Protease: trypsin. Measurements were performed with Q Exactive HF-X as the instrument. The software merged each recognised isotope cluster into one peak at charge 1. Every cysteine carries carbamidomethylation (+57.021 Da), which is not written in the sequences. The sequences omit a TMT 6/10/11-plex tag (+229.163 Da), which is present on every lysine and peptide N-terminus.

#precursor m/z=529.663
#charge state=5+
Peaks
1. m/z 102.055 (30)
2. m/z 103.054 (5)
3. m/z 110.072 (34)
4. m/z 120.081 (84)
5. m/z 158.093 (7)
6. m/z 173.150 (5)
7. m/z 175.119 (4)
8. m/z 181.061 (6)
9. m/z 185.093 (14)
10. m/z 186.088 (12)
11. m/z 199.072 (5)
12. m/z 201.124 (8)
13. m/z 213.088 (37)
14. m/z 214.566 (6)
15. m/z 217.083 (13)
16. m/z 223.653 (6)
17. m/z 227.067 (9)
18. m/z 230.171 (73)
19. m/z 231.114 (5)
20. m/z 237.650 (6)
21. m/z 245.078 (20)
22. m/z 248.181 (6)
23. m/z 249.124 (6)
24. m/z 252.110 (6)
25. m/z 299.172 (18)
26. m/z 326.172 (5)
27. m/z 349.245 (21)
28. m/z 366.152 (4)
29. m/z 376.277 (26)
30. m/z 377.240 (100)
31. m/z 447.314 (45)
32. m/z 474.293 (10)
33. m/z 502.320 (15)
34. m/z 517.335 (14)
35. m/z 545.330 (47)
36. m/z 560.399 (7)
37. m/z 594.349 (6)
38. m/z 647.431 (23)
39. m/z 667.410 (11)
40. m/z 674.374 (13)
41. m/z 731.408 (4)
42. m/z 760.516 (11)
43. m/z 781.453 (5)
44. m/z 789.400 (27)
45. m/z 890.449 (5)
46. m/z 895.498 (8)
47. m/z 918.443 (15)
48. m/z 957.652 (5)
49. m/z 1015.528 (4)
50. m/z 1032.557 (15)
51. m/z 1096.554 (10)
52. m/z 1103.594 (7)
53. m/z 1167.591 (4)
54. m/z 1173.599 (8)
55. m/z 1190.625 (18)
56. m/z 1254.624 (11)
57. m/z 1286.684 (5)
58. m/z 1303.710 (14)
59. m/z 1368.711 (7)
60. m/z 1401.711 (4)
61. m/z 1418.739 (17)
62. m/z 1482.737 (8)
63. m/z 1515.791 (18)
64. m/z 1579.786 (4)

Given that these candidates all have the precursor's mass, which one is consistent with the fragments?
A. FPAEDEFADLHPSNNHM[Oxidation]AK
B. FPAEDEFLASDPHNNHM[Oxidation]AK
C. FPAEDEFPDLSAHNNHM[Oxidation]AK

FPAEDEFPDLSAHNNHM[Oxidation]AK, labeled C. b and y ions with a match: 11 for A, 12 for B and 15 for C.

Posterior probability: 0.99
Interpreted peaks: y1+ 376.277, y2+ 447.314, y3+ 594.349, y4+ 731.408, y7+ 1096.554, y8+ 1167.591, y9+ 1254.624, y11+ 1482.737, y12+ 1579.786, b1+ 377.240, b2+ 474.293, b3+ 545.330, b4+ 674.374, b5+ 789.400, b6+ 918.443, y4-CH4SO+ 667.410, y5-CH4SO+ 781.453, y6-CH4SO+ 895.498, y7-CH4SO+ 1032.557, y8-CH4SO+ 1103.594, y9-CH4SO+ 1190.625, y10-CH4SO+ 1303.710, y11-CH4SO+ 1418.739, y12-CH4SO+ 1515.791, a1+ 349.245, a3+ 517.335, a6+ 890.449, int(PD-CO) 185.093, int(LS) 201.124, int(PD) 213.088, int(ED-CO) 217.083, int(ED-H2O) 227.067, int(ED) 245.078, int(HN) 252.110, int(PDL) 326.172, int(HNN) 366.152, imm(E) 102.055, imm(H) 110.072, imm(F) 120.081, intact tag 230.171